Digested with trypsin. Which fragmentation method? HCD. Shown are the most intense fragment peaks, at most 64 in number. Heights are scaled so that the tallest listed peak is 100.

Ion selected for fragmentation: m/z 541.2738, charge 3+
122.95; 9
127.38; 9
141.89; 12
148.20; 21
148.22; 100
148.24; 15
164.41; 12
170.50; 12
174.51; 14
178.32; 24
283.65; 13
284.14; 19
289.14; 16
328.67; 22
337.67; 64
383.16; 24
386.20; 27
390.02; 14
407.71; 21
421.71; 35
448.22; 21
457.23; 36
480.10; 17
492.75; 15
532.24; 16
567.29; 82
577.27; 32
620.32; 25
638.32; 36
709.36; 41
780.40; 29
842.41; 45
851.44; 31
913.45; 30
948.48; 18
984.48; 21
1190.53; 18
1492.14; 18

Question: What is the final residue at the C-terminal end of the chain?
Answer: Lysine, symbol K.

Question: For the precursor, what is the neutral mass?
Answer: It is 1620.800 Da, since (m/z − 1.00728) × 3 gives that value.

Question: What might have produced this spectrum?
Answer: SSAHPPPPAAAAPAHDK
Match probability: 0.99
Could also be: none

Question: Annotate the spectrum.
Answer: [(284.14, "y5²⁺"), (289.14, "b6²⁺"), (328.67, "b7-H2O²⁺"), (337.67, "b7²⁺"), (383.16, "b4"), (386.20, "b8²⁺"), (421.71, "b9²⁺"), (448.22, "b10-H2O²⁺"), (457.23, "b10²⁺"), (492.75, "b11²⁺"), (567.29, "y5"), (577.27, "b6"), (620.32, "y13²⁺"), (638.32, "y6"), (709.36, "y7"), (780.40, "y8"), (842.41, "b9"), (851.44, "y9"), (913.45, "b10"), (948.48, "y10"), (984.48, "b11")]

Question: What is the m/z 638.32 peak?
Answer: Peak m/z 638.32 -> y6: the last 6 residues (APAHDK), charge 1+.

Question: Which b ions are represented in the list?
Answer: b4, b6, b7, b8, b9, b10 and b11.